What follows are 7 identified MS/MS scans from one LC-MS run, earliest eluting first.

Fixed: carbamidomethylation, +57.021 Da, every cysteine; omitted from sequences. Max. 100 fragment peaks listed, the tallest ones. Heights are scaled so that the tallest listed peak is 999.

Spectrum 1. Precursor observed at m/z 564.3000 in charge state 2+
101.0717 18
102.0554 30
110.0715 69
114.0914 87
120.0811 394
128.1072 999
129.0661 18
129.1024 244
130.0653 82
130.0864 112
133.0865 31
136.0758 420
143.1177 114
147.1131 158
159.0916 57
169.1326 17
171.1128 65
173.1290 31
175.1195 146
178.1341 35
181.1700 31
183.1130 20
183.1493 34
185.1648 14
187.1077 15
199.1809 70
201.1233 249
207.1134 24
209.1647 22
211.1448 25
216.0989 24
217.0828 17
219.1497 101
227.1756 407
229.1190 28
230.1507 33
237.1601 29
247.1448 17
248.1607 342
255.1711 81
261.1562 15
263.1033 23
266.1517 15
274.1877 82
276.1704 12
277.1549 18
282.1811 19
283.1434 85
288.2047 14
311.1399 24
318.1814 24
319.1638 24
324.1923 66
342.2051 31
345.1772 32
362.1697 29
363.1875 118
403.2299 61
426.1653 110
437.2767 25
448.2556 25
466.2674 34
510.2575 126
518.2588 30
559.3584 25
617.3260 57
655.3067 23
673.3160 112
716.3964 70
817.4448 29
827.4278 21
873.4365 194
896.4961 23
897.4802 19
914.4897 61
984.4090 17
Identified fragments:
* 147.1131 = y1+ +K
* 248.1607 = y2+ +T
* 363.1875 = y3+ +D
* 510.2575 = y4+ +F
* 673.3160 = y5+ +Y
* 873.4365 = y7+ +SL
* 255.1711 = b2+ +(+42.01)-LV
* 342.2051 = b3+ +S
* 129.1024 = y1-H2O+
* 130.0864 = y1-NH3+
* 230.1507 = y2-H2O+
* 345.1772 = y3-H2O+
* 655.3067 = y5-H2O+
* 237.1601 = b2-H2O+
* 324.1923 = b3-H2O+
* 437.2767 = b4-H2O+
* 128.1072 = a1+
* 227.1756 = a2+
* 173.1290 = internal SL-CO
* 183.1130 = internal SL-H2O
* 187.1077 = internal VS
* 201.1233 = internal SL
* 217.0828 = internal DT
* 263.1033 = internal FD
* 277.1549 = internal LY
* 283.1434 = internal YF-CO
* 311.1399 = internal YF
* 426.1653 = internal YFD
* 120.0811 = imm. F
* 136.0758 = imm. Y
First choice: (+42.01)-LVSLYFDTK (fairly confident, 90%)

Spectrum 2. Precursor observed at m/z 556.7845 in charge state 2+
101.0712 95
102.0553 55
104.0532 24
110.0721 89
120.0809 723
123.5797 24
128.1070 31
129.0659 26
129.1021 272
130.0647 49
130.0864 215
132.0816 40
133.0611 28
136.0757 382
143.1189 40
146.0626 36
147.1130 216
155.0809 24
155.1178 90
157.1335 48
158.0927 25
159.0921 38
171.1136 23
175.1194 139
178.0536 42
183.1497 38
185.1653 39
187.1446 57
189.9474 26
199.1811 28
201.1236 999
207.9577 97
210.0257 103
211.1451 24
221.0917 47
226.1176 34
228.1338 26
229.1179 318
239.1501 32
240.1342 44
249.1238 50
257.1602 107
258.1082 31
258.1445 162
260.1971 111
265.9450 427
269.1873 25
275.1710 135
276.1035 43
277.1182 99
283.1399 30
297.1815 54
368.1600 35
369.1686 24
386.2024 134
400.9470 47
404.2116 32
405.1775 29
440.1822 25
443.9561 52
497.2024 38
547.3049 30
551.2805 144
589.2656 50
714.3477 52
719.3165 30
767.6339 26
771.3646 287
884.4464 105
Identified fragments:
* 147.1130 = y1+ +K
* 275.1710 = y2+ +Q
* 404.2116 = y3+ +E
* 551.2805 = y4+ +F
* 714.3477 = y5+ +Y
* 771.3646 = y6+ +G
* 884.4464 = y7+ +I
* 229.1179 = b2+ +N(+0.98)I
* 129.1021 = y1-H2O+
* 130.0864 = y1-NH3+
* 257.1602 = y2-H2O+
* 258.1445 = y2-NH3+
* 386.2024 = y3-H2O+
* 201.1236 = a2+
* 143.1189 = internal IG-CO
* 171.1136 = internal IG
* 221.0917 = internal GY
* 249.1238 = internal FE-CO
* 258.1082 = internal EQ
* 277.1182 = internal FE
* 368.1600 = internal GYF
* 405.1775 = internal FEQ
* 440.1822 = internal YFE
* 497.2024 = internal GYFE
* 101.0712 = imm. Q
* 102.0553 = imm. E
* 120.0809 = imm. F
* 136.0757 = imm. Y
First choice: N(+0.98)IIGYFEQK (confident, 99%)

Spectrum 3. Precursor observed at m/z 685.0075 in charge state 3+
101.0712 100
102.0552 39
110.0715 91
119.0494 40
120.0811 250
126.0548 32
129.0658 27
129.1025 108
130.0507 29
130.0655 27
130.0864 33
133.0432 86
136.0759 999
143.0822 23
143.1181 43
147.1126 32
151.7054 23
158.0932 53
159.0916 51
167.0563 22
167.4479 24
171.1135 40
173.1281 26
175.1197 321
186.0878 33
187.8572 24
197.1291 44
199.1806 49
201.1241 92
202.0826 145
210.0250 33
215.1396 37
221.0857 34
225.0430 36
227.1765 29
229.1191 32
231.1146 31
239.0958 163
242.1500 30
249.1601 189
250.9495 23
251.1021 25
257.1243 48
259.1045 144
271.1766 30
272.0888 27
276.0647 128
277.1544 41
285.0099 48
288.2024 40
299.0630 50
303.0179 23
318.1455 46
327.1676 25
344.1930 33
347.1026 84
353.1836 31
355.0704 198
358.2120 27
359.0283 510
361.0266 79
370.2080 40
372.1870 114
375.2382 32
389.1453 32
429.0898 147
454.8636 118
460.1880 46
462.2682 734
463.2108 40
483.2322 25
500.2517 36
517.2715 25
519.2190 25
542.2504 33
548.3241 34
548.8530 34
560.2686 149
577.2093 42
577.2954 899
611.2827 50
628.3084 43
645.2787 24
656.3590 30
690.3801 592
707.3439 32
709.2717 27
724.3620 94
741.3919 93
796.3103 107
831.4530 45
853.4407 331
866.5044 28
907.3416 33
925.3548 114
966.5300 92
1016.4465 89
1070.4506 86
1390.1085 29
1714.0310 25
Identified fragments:
* 175.1197 = y1+ +R
* 288.2024 = y2+ +L
* 375.2382 = y3+ +S
* 462.2682 = y4+ +S
* 577.2954 = y5+ +N(+0.98)
* 690.3801 = y6+ +L
* 853.4407 = y7+ +Y
* 966.5300 = y8+ +L
* 202.0826 = b2+ +NS
* 259.1045 = b3+ +G
* 372.1870 = b4+ +I
* 500.2517 = b5+ +Q
* 628.3084 = b6+ +Q
* 741.3919 = b7+ +L
* 1016.4465 = b9+ +CD
* 158.0932 = y1-NH3+
* 271.1766 = y2-NH3+
* 358.2120 = y3-NH3+
* 560.2686 = y5-NH3+
* 611.2827 = b6-NH3+
* 724.3620 = b7-NH3+
* 1070.4506 = b10-NH3+
* 344.1930 = a4+
* 143.1181 = internal GI-CO
* 171.1135 = internal GI
* 173.1281 = internal SL-CO
* 201.1241 = internal SL
* 229.1191 = internal LN(+0.98)
* 242.1500 = internal IQ
* 249.1601 = internal LY-CO
* 257.1243 = internal QQ
* 276.0647 = internal CD
* 277.1544 = internal LY
* 347.1026 = internal CDA
* 370.2080 = internal IQQ
* 460.1880 = internal LCDA
* 101.0712 = imm. Q
* 133.0432 = imm. C(cam)
* 136.0759 = imm. Y
First choice: NSGIQQLCDALYLN(+0.98)SSLR (confident, 99%)

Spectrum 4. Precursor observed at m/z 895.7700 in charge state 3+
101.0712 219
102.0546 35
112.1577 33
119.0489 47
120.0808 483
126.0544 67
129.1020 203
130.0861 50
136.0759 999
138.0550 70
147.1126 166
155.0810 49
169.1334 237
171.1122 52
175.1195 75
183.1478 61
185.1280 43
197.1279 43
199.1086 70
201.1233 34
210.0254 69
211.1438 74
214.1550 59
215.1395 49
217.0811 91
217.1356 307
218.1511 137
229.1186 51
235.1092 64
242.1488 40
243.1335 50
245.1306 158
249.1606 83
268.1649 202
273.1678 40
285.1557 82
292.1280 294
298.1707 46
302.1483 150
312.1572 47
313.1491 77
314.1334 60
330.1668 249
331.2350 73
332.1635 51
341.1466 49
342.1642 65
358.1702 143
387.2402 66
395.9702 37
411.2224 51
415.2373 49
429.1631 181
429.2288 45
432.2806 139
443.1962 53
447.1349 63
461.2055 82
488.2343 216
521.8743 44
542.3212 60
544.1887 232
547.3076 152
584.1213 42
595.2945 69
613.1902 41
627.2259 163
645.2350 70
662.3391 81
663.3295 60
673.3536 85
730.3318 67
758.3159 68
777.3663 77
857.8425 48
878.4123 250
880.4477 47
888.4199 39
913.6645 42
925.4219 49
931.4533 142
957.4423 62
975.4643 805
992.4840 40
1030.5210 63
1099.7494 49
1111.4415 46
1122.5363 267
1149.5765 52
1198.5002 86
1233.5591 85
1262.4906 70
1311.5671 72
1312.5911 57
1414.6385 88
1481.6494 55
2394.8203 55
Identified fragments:
* 147.1126 = y1+ +K
* 218.1511 = y2+ +A
* 331.2350 = y3+ +I
* 432.2806 = y4+ +T
* 547.3076 = y5+ +D
* 662.3391 = y6+ +D
* 777.3663 = y7+ +D
* 878.4123 = y8+ +T
* 975.4643 = y9+ +P
* 488.2343 = y9++
* 1122.5363 = y10+ +F
* 1414.6385 = y12+ +YQ(+0.98)
* 245.1306 = b2+ +LM
* 332.1635 = b3+ +S
* 461.2055 = b4+ +E
* 673.3536 = b6+ +LV
* 931.4533 = b9+ +SNG
* 1030.5210 = b10+ +V
* 129.1020 = y1-H2O+
* 130.0861 = y1-NH3+
* 201.1233 = y2-NH3+
* 957.4423 = y9-H2O+
* 1233.5591 = y11-H2O+
* 443.1962 = b4-H2O+
* 217.1356 = a2+
* 171.1122 = internal PT-CO
* 185.1280 = internal IA
* 197.1279 = internal TI-H2O
* 199.1086 = internal PT
* 214.1550 = internal QI-CO
* 215.1395 = internal TI
* 217.0811 = internal SE
* 242.1488 = internal QI
* 243.1335 = internal EL
* 285.1557 = internal GVQ
* 312.1572 = internal SEL-H2O
* 314.1334 = internal PTD
* 330.1668 = internal SEL
* 358.1702 = internal VSNG
* 429.1631 = internal PTDD
* 447.1349 = internal TDDD
* 544.1887 = internal PTDDD
* 645.2350 = internal PTDDDT
* 101.0712 = imm. Q
* 102.0546 = imm. E
* 120.0808 = imm. F
* 136.0759 = imm. Y
First choice: LMSELVSNGVQIYQ(+0.98)FPTDDDTIAK (fairly confident, 90%); or LMSELVSNGVQ(+0.98)IYQFPTDDDTIAK (doubtful, 5%)
Too few site-determining ions to place the modification firmly.

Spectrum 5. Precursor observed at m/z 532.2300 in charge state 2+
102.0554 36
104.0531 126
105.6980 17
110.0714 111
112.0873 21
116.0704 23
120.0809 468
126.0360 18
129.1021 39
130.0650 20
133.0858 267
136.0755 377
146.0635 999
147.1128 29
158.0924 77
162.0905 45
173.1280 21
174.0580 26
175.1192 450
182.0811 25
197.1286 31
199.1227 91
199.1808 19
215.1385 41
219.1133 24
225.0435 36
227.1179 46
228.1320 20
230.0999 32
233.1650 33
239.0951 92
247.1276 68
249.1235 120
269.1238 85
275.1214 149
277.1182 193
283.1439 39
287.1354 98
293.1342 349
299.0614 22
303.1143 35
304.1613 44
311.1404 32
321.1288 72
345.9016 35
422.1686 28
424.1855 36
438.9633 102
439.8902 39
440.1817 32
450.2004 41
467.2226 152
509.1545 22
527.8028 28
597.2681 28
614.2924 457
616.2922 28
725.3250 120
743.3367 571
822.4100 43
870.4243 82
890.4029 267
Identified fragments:
* 175.1192 = y1+ +R
* 304.1613 = y2+ +E
* 467.2226 = y3+ +Y
* 614.2924 = y4+ +F
* 743.3367 = y5+ +E
* 890.4029 = y6+ +F
* 174.0580 = b1+ +(+42.01)-M
* 321.1288 = b2+ +F
* 158.0924 = y1-NH3+
* 287.1354 = y2-NH3+
* 450.2004 = y3-NH3+
* 597.2681 = y4-NH3+
* 725.3250 = y5-H2O+
* 303.1143 = b2-H2O+
* 146.0635 = a1+
* 293.1342 = a2+
* 422.1686 = a3+
* 249.1235 = internal FE-CO
* 277.1182 = internal FE
* 283.1439 = internal FY-CO
* 311.1404 = internal FY
* 424.1855 = internal FEF
* 440.1817 = internal EFY
* 102.0554 = imm. E
* 104.0531 = imm. M
* 112.0873 = imm. R-NH3
* 120.0809 = imm. F
* 136.0755 = imm. Y
First choice: (+42.01)-MFEFYER (confident, 99%)

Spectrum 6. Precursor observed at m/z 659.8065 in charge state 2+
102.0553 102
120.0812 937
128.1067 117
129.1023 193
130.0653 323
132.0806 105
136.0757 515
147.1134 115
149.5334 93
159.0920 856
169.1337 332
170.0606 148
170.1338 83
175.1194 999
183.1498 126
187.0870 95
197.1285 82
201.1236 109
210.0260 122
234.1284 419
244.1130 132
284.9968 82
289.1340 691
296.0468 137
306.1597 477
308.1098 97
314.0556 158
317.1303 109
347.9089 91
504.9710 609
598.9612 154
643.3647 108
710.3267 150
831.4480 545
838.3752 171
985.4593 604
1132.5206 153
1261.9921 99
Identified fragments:
* 175.1194 = y1+ +R
* 710.3267 = y5+
* 838.3752 = y6+ +Q
* 985.4593 = y7+ +F
* 1132.5206 = y8+ +F
* 306.1597 = a2+
* 120.0812 = imm. F
* 159.0920 = imm. W
First choice: WFFQCFLDR (confident, 99%)

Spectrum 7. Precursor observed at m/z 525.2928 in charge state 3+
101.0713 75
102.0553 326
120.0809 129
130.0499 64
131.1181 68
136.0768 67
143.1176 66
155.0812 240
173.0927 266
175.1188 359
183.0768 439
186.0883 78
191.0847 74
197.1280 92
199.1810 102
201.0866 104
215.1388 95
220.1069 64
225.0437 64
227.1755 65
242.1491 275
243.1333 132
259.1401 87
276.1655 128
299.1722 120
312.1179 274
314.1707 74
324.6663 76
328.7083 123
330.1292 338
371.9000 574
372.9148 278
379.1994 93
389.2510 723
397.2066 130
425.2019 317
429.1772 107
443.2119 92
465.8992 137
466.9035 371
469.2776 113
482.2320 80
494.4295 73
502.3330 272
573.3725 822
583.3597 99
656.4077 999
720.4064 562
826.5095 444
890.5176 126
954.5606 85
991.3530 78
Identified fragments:
* 175.1188 = y1+ +R
* 276.1655 = y2+ +T
* 389.2510 = y3+ +L
* 502.3330 = y4+ +L
* 573.3725 = y5+ +A
* 720.4064 = y6+ +M(+15.99)
* 890.5176 = y8+ +GI
* 201.0866 = b2+ +EA
* 330.1292 = b3+ +E
* 443.2119 = b4+ +I
* 259.1401 = y2-NH3+
* 656.4077 = y6-CH4SO+
* 826.5095 = y8-CH4SO+
* 183.0768 = b2-H2O+
* 312.1179 = b3-H2O+
* 425.2019 = b4-H2O+
* 102.0553 = a1+
* 173.0927 = a2+
* 186.0883 = internal QG
* 197.1280 = internal LT-H2O
* 199.1810 = internal II-CO
* 215.1388 = internal LT
* 227.1755 = internal II
* 242.1491 = internal IQ
* 243.1333 = internal EI
* 299.1722 = internal IQG
* 314.1707 = internal AEI
* 101.0713 = imm. Q
First choice: EAEIIQGIM(+15.99)ALLTR (confident, 99%)

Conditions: The sample is from Homo sapiens. The sample: material: ejaculated spermatozoa. The sample was digested using trypsin. The peptide ions were fragmented by HCD.